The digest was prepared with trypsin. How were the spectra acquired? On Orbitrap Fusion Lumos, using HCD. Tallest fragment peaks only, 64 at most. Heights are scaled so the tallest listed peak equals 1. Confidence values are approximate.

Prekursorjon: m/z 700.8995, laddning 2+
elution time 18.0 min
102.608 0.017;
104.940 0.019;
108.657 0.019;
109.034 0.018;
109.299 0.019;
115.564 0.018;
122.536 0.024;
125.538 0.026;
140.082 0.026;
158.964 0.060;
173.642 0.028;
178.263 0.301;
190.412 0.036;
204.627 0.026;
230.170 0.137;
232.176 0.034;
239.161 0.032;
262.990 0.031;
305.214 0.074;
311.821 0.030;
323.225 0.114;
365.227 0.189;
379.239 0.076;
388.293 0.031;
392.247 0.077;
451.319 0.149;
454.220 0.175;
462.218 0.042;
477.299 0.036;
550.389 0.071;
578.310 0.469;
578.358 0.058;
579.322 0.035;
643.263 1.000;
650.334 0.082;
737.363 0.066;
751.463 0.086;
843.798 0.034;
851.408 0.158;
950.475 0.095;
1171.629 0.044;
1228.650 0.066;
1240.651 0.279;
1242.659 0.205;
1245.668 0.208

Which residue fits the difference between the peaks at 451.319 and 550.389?
The step is 99.070; valine (V) has residue mass 99.068 and matches it.

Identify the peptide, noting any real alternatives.
(tmtpro)-SEESNVK(tmtpro)
Confidence in the match: 99%

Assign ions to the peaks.
intact tag (305.214), b1 (392.247), y1 (451.319), y2 (550.389), b3 (650.334), b4 (737.363), y4 (751.463), b5 (851.408), b6 (950.475)

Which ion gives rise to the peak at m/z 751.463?
The peak at m/z 751.463 comes from y4, that is, the last 4 residues (SNVK), charge 1+.

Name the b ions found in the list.
b1, b3, b4, b5 and b6.

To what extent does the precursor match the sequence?
By calculation the m/z is 700.8975, which means an error of +2.9 ppm.

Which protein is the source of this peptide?
Breast carcinoma-amplified sequence 1 homolog (Bcas1, Q80YN3), residues 504 to 510.